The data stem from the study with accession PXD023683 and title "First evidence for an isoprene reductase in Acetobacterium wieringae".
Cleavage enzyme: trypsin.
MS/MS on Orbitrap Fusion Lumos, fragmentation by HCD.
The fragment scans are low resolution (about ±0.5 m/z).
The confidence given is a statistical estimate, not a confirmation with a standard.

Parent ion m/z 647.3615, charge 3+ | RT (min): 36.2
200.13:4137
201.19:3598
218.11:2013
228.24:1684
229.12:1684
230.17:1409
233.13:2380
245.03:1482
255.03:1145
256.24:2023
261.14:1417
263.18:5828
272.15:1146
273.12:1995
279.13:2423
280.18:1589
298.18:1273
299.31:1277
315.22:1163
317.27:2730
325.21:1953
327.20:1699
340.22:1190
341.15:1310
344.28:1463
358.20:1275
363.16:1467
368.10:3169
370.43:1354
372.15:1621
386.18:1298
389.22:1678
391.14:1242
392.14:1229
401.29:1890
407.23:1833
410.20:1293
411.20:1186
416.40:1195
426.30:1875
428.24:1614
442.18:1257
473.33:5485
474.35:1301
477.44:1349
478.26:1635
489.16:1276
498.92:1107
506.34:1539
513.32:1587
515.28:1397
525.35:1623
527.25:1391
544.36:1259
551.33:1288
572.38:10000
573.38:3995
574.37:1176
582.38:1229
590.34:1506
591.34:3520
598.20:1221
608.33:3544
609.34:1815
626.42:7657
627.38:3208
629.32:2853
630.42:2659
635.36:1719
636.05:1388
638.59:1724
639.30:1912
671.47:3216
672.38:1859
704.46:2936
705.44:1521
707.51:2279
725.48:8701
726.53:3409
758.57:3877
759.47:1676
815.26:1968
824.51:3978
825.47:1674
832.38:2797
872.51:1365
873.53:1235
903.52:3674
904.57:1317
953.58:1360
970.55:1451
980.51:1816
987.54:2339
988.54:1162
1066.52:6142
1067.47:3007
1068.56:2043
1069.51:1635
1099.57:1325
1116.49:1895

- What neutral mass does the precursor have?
  Computed: 1939.063 Da. Method: (m/z − 1.00728) × 3.

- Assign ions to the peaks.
  * 218.11 = y2
* 317.27 = y3
* 416.40 = y4
* 473.33 = y5
* 572.38 = y6
* 671.47 = y7
* 758.57 = y8
* 872.51 = y9
* 987.54 = y10
* 608.33 = y12^2
* 298.18 = b3
* 426.30 = b4
* 513.32 = b5
* 626.42 = b6
* 725.48 = b7
* 824.51 = b8
* 953.58 = b9
* 477.44 = b9^2
* 635.36 = b12^2
* 200.13 = y2-H2O
* 474.35 = y5 13C
* 573.38 = y6 13C
* 627.38 = b6 13C
* 672.38 = y7 13C
* 726.53 = b7 13C
* 759.47 = y8 13C
* 825.47 = b8 13C
* 988.54 = y10 13C

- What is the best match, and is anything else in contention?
  1) TPVQSLVVEDNSVVGVVAK, probability 99%